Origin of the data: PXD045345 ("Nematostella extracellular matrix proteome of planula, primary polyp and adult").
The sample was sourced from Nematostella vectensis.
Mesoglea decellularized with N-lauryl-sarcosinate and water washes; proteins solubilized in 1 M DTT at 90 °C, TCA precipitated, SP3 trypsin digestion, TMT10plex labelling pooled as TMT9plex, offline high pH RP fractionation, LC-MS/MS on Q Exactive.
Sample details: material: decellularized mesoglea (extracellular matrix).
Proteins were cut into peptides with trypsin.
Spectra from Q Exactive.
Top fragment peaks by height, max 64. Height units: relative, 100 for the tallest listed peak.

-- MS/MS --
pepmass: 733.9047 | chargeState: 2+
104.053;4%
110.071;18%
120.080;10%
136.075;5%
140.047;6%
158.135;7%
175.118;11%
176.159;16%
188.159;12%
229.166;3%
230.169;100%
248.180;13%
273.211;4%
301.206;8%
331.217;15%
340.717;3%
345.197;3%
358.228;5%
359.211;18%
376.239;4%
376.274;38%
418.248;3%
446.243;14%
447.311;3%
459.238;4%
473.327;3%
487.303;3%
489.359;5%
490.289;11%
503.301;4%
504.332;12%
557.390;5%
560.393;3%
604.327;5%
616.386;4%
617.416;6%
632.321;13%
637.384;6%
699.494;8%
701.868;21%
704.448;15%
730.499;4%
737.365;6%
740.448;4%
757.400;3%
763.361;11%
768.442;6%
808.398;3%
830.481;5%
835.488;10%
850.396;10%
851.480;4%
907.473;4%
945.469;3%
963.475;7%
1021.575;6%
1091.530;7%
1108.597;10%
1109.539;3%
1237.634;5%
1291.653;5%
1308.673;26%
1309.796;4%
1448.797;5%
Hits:
- [+229.1629]-ESWMSLQK[+229.1629] (99%)
Mods: a TMT 6/10/11-plex tag on the N-terminus and a TMT 6/10/11-plex tag on K8
Formula: C60[13C]8H109N13[15N]2O18S
Explained intensity: 52%
Backbone bonds with an ion: 7 of 7
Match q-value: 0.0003
Protein's organism: Nematostella vectensis
Measured neutral mass: 1465.795 Da
Residues the ladder does not order: none
Explained peaks:
M immonium 104.053
intact tag 230.169
a1 331.217
b1 359.211
y1 376.274
y5²⁺ 418.248
b2 446.243
y2-NH3 487.303
y2 504.332
a3 604.327
y3 617.416
b3 632.321
y4 704.448
b4 763.361
y5 835.488
b5 850.396
b6-H2O 945.469
b6 963.475
y6 1021.575
b7 1091.530
y7 1108.597